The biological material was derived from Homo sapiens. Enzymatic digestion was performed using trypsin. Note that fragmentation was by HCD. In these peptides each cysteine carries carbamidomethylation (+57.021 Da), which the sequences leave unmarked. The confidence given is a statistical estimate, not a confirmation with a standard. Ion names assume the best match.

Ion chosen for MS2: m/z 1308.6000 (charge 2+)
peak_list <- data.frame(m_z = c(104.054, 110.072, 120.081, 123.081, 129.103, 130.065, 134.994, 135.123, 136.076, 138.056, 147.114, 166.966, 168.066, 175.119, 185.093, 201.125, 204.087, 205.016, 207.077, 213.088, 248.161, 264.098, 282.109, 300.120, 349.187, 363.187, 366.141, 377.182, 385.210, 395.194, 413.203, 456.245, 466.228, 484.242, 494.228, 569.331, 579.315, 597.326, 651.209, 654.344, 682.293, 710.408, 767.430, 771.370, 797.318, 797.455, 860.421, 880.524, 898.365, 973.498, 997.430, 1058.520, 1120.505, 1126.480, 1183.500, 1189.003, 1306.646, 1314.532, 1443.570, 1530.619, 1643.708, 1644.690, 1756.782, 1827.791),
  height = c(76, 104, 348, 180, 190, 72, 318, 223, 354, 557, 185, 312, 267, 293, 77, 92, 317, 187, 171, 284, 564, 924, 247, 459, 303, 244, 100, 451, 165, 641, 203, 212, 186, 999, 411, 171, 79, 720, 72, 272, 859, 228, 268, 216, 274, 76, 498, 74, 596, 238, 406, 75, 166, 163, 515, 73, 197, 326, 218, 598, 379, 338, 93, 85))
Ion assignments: 484.242 PDSLA internal, 264.098 b2, 682.293 y6, 597.326 PDSLAI internal, 1530.619 y14, 898.365 y8, 248.161 y2, 1183.500 y11, 860.421 b8, 300.120 PDS internal, 377.182 b3, 494.228 y4, 997.430 y9, 1643.708 y15, 136.076 imm. Y, 1314.532 y12, 349.187 a3, 213.088 PD internal, 797.318 y7, 282.109 PDS-H2O internal, 363.187 y3, 973.498 b9, 1443.570 y13, 771.370 b7-H2O, 413.203 LPDS internal, 129.103 y1-H2O, 147.114 y1, 207.077 b1, 1120.505 y21++, 1126.480 y10, 1756.782 y16, 201.125 SL internal, 185.093 PD-CO internal, 104.054 imm. M
ID: [+43.0058]-YGLPDSLAILSEMGEVTDGMMDTK (99%)
Calculated monoisotopic mass: 2615.1805 Da
Precursor mass error: +1.9 ppm
Bond coverage: 18 of 23
Observed mass: 2615.185 Da
Residues whose order the peaks leave open: P4-A8, G19-M20